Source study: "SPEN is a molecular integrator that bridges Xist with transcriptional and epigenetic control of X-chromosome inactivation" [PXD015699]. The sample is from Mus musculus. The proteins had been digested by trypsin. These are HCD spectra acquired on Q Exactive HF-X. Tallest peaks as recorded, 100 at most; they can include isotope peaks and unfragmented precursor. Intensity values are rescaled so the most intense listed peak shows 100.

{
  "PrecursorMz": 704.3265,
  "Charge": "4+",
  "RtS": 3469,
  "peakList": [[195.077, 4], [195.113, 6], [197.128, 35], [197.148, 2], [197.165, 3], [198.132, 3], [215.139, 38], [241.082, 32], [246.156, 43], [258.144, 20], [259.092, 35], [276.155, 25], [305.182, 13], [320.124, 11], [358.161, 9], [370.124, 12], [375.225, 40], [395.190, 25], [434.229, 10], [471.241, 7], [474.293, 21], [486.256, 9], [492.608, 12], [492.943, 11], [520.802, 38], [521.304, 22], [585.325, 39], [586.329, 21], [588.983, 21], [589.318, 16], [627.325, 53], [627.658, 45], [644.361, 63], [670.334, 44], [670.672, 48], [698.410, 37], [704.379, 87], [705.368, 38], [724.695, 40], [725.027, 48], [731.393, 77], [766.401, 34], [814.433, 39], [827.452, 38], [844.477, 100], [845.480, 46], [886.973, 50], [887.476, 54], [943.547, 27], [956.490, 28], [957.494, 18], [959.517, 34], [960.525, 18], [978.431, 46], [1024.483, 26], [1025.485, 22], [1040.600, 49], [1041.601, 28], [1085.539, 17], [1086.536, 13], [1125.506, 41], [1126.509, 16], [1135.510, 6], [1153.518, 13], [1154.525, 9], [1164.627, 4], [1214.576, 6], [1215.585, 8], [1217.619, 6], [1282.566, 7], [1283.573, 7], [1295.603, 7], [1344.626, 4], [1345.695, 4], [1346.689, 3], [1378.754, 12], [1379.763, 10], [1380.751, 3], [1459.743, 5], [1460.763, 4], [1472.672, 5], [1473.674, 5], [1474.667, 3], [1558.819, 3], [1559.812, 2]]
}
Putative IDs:
  EEKKAAAPAPEEEMDECEQALAAEPK (60%)
  something else (40%)
Annotation: 241.082 [b2-H2O]; 258.144 [b4 2+]; 259.092 [b2]; 827.452 [y8]; 956.490 [y9]; 957.494 [y9 iso1]; 1214.576 [y23 2+]
Looks chimeric with: KVEEVLEEEEEEYVVEK (3+), giving 276.155 [y2]; 375.225 [y3]; 474.293 [y4]; 486.256 [b4]; 585.325 [b5]; 698.410 [b6]; 766.401 [y6]; 1024.483 [y8]; 1085.539 [b9]; 1153.518 [y9]; 1282.566 [y10]